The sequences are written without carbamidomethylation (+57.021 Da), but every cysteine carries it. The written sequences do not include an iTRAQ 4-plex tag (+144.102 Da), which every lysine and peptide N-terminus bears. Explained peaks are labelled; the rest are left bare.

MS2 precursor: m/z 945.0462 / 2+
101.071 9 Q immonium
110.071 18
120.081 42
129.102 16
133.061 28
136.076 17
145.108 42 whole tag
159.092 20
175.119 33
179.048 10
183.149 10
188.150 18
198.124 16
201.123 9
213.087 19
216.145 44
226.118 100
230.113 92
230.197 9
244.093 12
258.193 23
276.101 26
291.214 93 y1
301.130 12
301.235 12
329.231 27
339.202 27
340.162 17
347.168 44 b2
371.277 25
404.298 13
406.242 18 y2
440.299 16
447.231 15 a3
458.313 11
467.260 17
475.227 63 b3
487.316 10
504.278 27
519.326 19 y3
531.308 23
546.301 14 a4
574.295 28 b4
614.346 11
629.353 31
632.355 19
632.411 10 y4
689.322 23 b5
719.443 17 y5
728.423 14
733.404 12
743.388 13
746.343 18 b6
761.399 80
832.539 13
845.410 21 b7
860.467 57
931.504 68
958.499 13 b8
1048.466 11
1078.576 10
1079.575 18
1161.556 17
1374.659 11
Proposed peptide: SDQVN[+0.9840]GVLVLSLLDK (confident, 99%)
Modified residues: deamidation on N5; Formula: C78[13C]6H145N19[15N]2O27; Calculated monoisotopic mass: 1888.0761 Da; Explained intensity: 27%; Order taken from the database: S1-D2, V9-L10

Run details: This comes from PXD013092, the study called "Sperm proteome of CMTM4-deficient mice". The sample is from Mus musculus. Experimental condition: material: sperm; itraq mix: Cmtm4 knockout and wild type. Cleaved with trypsin. Recorded on Q Exactive.